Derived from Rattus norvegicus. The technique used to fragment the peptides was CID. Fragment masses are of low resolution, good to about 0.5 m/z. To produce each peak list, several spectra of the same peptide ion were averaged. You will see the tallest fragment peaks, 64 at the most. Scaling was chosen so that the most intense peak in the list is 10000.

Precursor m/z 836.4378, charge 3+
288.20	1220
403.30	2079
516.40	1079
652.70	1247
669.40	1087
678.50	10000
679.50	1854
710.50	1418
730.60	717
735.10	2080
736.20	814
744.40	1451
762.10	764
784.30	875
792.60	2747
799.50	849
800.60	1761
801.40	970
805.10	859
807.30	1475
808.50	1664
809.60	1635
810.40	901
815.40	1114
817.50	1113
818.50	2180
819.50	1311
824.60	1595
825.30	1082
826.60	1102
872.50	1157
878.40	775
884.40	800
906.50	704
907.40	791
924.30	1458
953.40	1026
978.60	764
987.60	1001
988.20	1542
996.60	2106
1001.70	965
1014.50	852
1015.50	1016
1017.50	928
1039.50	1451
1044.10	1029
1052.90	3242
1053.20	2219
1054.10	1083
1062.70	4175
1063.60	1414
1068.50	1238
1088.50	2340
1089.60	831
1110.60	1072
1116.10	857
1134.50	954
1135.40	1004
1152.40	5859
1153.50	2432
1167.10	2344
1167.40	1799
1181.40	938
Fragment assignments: y2+ = 288.20 | y3+ = 403.30 | y4+ = 516.40 | y12++ = 678.50 | b14++ = 710.50 | y13++ = 735.10 | y6+ = 744.40 | y14++ = 792.60 | b8-H2O+ = 807.30 | b16++ = 818.50 | b8+ = 825.30 | y7+ = 872.50 | b9-NH3+ = 907.40 | b9+ = 924.30 | b19-H2O++ = 987.60 | b19++ = 996.60 | b10+ = 1039.50 | b20++ = 1052.90 | y19++ = 1062.70 | y9+ = 1088.50 | y9+ iso1 = 1089.60 | b11+ = 1152.40 | b11+ iso1 = 1153.50 | b22++ or y21-H2O++ = 1167.10
Proposed peptide: GVNLPNTEVDLPGLSEQDLLDLR
Estimated confidence: 99%
Mods: none | Elemental formula: C108H179N29O39 | Calculated mass: 2506.2915 Da | Source protein: Pyruvate kinase PKLR (Pklr, P12928)